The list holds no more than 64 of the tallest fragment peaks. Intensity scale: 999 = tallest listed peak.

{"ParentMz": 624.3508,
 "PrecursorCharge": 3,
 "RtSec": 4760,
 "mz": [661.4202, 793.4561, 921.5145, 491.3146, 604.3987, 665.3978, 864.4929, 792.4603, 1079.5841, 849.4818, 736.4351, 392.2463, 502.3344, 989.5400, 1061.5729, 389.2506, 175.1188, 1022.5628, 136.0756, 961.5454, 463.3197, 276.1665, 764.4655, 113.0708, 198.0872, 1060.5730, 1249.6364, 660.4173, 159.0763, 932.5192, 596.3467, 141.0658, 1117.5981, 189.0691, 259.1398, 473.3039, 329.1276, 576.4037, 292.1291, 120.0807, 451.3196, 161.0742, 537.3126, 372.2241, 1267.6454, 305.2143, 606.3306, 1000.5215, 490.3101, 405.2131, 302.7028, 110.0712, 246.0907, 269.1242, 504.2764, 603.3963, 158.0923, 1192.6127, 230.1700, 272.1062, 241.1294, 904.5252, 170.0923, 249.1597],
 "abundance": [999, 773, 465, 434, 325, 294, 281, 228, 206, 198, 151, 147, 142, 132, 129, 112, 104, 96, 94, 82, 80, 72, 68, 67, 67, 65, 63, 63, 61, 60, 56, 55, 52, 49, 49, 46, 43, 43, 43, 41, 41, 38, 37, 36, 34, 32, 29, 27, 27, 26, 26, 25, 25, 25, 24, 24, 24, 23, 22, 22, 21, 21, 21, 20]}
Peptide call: [TMTpro]-SVIGMGTGAGAYILTR (99%)
Error: -0.1 ppm; Cleavages seen: 15 of 15; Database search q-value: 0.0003; Order not shown by the fragments: none
Fragment assignments: immonium Y = 136.0756, internal GT-H2O = 141.0658, y(1)-NH3+ = 158.0923, internal GT = 159.0763, internal GM-CO = 161.0742, y(1)+ = 175.1188, internal GM = 189.0691, internal GMG = 246.0907, y(2)-NH3+ = 259.1398, y(2)+ = 276.1665, internal GAY = 292.1291, whole tag = 305.2143, y(3)-NH3+ = 372.2241, y(3)+ = 389.2506, b(1)+ = 392.2463, internal GAYI = 405.2131, a(2)+ = 463.3197, b(2)-H2O+ = 473.3039, b(2)+ = 491.3146, y(4)+ = 502.3344, a(3)+ = 576.4037, b(3)+ = 604.3987, b(4)+ = 661.4202, y(5)+ = 665.3978, y(6)+ = 736.4351, a(5)+ = 764.4655, b(5)+ = 792.4603, y(7)+ = 793.4561, b(6)+ = 849.4818, y(8)+ = 864.4929, y(9)+ = 921.5145, b(7)-H2O+ = 932.5192, b(8)-H2O+ = 989.5400, y(10)+ = 1022.5628, b(9)-H2O+ = 1060.5730, y(11)-H2O+ = 1061.5729, y(11)+ = 1079.5841, b(10)-H2O+ = 1117.5981, y(12)-H2O+ = 1192.6127, y(13)-H2O+ = 1249.6364, y(13)+ = 1267.6454

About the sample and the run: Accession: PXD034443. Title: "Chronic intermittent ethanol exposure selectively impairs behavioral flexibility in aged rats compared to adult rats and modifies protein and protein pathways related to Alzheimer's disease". Derived from Rattus norvegicus. The peptides result from digestion with trypsin. For these measurements the instrument was Q Exactive HF.